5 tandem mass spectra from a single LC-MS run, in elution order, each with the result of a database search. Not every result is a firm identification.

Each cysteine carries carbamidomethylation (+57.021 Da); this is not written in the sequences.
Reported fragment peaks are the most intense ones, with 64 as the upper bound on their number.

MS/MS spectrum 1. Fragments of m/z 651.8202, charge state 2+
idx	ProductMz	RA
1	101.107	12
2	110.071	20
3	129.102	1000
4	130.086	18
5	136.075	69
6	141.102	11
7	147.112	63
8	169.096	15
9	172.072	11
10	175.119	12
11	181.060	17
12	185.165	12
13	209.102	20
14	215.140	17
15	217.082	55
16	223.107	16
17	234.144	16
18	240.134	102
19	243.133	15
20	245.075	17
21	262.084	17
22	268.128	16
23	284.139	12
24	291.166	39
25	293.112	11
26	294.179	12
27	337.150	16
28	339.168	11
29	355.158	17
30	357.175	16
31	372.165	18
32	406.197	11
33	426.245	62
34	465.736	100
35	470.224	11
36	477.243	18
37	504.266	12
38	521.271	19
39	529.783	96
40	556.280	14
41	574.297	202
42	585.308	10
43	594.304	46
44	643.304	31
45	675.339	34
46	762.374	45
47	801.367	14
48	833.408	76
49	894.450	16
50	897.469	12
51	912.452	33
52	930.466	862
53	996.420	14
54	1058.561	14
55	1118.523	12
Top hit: DEKPASTPWGSK
Certainty: secure
Alternative assignments: -
Formula: C57H87N15O20; Bond coverage: 11 of 11
Peak assignments: imm. K 101.107, y1-H2O 129.102, y1-NH3 130.086, internal-PA-CO 141.102, y1 147.112, internal-PA 169.096, a2 217.082, y2 234.144, b2 245.075, internal-PW 284.139, y3 291.166, b3-H2O 355.158, internal-PAST 357.175, y9++ 465.736, b4 470.224, y4 477.243, y10-NH3++ 521.271, y10++ 529.783, y5-H2O 556.280, y5 574.297, y11++ 594.304, p-NH3++ 643.304, y6 675.339, y7 762.374, y8 833.408, y9-H2O 912.452, y9 930.466, y10 1058.561

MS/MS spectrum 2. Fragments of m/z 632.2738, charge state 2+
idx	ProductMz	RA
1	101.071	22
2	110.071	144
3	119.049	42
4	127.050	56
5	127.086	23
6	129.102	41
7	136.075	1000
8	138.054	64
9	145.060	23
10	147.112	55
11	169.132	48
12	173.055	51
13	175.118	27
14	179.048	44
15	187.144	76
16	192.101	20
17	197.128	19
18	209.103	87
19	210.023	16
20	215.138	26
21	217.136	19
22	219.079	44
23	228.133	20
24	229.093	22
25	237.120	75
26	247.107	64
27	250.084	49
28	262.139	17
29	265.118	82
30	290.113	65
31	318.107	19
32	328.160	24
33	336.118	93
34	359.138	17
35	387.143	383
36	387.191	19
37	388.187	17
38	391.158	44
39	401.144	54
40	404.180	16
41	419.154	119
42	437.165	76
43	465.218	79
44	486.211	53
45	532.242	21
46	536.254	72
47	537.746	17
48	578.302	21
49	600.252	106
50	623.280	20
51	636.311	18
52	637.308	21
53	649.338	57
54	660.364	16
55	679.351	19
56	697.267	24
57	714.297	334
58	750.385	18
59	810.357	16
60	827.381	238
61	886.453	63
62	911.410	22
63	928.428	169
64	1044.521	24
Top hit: GDYTLNNVHAC
Certainty: secure
Alternative assignments: -
Formula: C52H78N16O19S; Bond coverage: 9 of 10
Peak assignments: imm. H 110.071, imm. Y 136.075, a2 145.060, b2 173.055, y1 179.048, internal-TL-CO 187.144, internal-TL-H2O 197.128, internal-HA 209.103, internal-TL 215.138, internal-LN 228.133, internal-NN 229.093, internal-YT-H2O 247.107, y2 250.084, internal-YT 265.118, b3-H2O 318.107, internal-NNV 328.160, b3 336.118, y3 387.143, b4-H2O 419.154, b4 437.165, internal-NNVH 465.218, y4 486.211, b5-H2O 532.242, y5 600.252, y6-NH3 697.267, y6 714.297, y7-NH3 810.357, y7 827.381, y8 928.428

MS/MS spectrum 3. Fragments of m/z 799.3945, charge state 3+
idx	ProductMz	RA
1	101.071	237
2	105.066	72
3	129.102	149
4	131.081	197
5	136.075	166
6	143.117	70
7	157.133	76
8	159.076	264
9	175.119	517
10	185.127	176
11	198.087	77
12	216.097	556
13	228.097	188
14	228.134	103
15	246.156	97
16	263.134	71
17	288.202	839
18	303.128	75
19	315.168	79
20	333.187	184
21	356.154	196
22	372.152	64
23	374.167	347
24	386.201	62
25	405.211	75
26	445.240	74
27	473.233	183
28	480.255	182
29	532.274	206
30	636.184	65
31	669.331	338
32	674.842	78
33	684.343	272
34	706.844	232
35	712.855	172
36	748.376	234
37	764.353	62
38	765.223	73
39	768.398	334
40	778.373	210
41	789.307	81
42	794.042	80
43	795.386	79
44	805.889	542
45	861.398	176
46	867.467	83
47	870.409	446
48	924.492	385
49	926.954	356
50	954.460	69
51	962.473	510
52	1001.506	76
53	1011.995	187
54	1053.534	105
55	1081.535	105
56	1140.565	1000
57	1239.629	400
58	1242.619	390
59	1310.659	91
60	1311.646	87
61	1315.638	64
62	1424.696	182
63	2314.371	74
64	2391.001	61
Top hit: ASSQVALEN[Deamidated]ANAVSEGVVHEDLR
Certainty: secure
Alternative assignments: -
Formula: C99H162N30O39; Bond coverage: 19 of 22
Peak assignments: imm. Q 101.071, a2 131.081, internal-AL-CO 157.133, b2 159.076, y1 175.119, internal-AL 185.127, internal-SQ-H2O 198.087, internal-SQ 216.097, b3-H2O 228.097, internal-QV 228.134, y2 288.202, internal-SSQ 303.128, internal-SQV 315.168, b4-H2O 356.154, internal-N[Deamidated]ANA 372.152, b4 374.167, y3-NH3 386.201, a5 445.240, b5 473.233, y4 532.274, y5 669.331, y13++ 712.855, y14++ 748.376, y6 768.398, y15++ 805.889, y16-H2O++ 861.398, y7 867.467, y16++ 870.409, y8 924.492, y17++ 926.954, b10-H2O 954.460, y18++ 962.473, y19++ 1011.995, y9 1053.534, y10 1140.565, y11 1239.629, y12 1310.659, y13 1424.696

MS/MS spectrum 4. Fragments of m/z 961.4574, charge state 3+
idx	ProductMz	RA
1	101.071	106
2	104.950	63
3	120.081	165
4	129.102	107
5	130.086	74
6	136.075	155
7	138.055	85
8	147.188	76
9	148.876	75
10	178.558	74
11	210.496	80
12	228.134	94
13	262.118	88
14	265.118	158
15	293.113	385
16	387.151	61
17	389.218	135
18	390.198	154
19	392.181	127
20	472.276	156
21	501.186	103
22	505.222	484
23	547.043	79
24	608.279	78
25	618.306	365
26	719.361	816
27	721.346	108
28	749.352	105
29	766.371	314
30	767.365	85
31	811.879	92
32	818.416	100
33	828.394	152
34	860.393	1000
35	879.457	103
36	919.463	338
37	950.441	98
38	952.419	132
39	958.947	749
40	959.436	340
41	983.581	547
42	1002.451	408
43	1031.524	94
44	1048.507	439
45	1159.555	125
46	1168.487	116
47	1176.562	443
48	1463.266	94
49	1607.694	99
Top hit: YEVFNIISPSNN[Deamidated]GGNVQETVTIDNEK
Certainty: favoured
Alternative assignments: YEVFNIISPSN[Deamidated]NGGNVQETVTIDNEK (outside chance); YEVFNIISPSNNGGN[Deamidated]VQETVTIDNEK (outside chance)
These differ only in where the modification sits.
Peak assignments (best match): imm. Q 101.071, imm. F 120.081, y1-H2O 129.102, y1-NH3 130.086, imm. Y 136.075, internal-NI 228.134, internal-FN 262.118, a2 265.118, b2 293.113, y3 390.198, b3 392.181, y4 505.222, y5 618.306, y6 719.361, b6-NH3 749.352, b6 766.371, y7 818.416, b7 879.457, y8 919.463, y18-NH3++ 950.441, y18++ 958.947, y19++ 1002.451, y9 1048.507, y10-NH3 1159.555, y10 1176.562, b15 1607.694

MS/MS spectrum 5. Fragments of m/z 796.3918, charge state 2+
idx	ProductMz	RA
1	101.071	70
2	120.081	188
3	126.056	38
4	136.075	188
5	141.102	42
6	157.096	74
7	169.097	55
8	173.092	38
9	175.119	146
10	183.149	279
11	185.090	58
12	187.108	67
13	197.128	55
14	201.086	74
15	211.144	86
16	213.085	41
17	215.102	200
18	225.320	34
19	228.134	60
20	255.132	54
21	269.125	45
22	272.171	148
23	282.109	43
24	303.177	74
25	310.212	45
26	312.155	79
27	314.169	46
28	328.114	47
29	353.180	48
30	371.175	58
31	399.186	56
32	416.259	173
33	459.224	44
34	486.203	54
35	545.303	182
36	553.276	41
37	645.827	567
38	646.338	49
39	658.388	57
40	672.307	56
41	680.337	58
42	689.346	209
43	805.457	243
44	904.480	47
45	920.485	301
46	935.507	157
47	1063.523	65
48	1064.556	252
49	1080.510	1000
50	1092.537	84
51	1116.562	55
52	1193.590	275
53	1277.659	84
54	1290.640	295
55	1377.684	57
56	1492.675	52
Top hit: VDSPICDFLELQR
Certainty: secure
Alternative assignments: -
Formula: C69H110N18O23S; Bond coverage: 11 of 12
Peak assignments: imm. Q 101.071, imm. F 120.081, internal-SP-CO 157.096, y1 175.119, internal-PI-CO 183.149, internal-SP 185.090, a2 187.108, internal-PI 211.144, b2 215.102, y2 303.177, internal-PIC 371.175, b4 399.186, y3 416.259, internal-PICD 486.203, y4 545.303, y10++ 645.827, y5 658.388, b6 672.307, y11-H2O++ 680.337, y11++ 689.346, y6 805.457, y7 920.485, y8 1080.510, y9 1193.590, y10 1290.640, y11 1377.684

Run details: Sample species: Homo sapiens. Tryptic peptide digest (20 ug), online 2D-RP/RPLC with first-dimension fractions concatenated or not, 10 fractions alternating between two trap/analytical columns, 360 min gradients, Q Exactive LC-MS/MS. Experimental condition: fraction: 08. Fragmentation by HCD.